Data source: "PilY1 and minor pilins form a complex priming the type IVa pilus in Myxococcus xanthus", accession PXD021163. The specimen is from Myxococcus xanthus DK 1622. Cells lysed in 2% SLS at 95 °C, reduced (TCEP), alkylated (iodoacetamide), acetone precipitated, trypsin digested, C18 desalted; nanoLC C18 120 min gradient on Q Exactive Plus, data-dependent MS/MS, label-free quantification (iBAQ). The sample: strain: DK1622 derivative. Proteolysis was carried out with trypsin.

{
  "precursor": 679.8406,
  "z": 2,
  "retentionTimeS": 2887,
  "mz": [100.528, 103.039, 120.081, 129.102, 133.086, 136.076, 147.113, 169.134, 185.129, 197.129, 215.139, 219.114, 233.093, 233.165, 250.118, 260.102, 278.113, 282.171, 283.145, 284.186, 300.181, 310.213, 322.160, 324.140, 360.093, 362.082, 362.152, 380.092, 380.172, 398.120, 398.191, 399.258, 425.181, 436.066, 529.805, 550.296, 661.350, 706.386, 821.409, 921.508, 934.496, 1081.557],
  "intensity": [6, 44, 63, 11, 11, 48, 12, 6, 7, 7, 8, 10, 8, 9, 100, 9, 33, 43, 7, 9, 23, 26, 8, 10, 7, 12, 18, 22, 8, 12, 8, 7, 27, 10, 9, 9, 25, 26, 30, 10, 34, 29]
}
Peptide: NYFIDGVNAFAK, probability 0.99
Modified residues: none
Elemental formula: C64H91N15O18
Theoretical neutral mass: 1357.6667 Da
Intensity explained: 54%
Cleavages seen: 6 of 11
Protein's organism: Myxococcus xanthus
Observed mass: 1357.667 Da
Fragment assignments: imm F at 120.08 | y1-18 at 129.10 | imm Y at 136.08 | y1 at 147.11 | int(AF) at 219.11 | a2 at 250.12 | b2-18 at 260.10 | b2 at 278.11 | b3 at 425.18 | y5 at 550.30 | y7 at 706.39 | y8 at 821.41 | y9 at 934.50 | y10 at 1081.56